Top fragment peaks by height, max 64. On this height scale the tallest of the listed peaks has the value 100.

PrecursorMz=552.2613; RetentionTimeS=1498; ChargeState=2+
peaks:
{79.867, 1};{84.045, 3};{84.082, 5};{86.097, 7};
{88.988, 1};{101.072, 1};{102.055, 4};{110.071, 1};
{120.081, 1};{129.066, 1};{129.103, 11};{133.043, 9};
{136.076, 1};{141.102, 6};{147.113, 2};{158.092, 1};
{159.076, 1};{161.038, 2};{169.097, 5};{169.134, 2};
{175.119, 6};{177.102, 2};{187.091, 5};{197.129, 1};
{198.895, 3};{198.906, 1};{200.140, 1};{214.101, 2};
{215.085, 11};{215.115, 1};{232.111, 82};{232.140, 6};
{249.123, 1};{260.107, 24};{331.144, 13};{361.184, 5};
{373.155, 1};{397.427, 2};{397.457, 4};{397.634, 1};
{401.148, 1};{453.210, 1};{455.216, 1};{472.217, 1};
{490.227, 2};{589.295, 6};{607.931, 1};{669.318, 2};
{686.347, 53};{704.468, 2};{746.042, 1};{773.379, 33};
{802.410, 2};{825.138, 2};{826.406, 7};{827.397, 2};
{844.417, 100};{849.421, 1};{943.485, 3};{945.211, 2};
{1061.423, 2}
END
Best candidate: C[+57.0215]VASPVEEGR, high, 99%
Chemical formula: C44H74N14O17S | Monoisotopic mass: 1102.5077 Da | Mass error: +0.3 ppm | Observed mass: 1102.508 Da
Fragment matches: [(84.045, "immonium E-H2O"), (102.055, "immonium E"), (133.043, "a1"), (158.092, "y1-NH3"), (159.076, "AS internal"), (169.134, "PV-CO internal"), (175.119, "y1"), (197.129, "PV internal"), (215.115, "y2-NH3"), (232.111, "a2"), (232.140, "y2"), (260.107, "b2"), (331.144, "b3"), (361.184, "y3"), (455.216, "PVEE internal"), (472.217, "y4-H2O"), (490.227, "y4"), (589.295, "y5"), (669.318, "y6-NH3"), (686.347, "y6"), (773.379, "y7"), (826.406, "y8-H2O"), (827.397, "y8-NH3"), (844.417, "y8"), (943.485, "y9")]

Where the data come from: Biological source: Schistosoma mansoni. Conditions of this sample: material: esophageal fragment; time: adult, 45 days after mouse infection. The protease here was trypsin.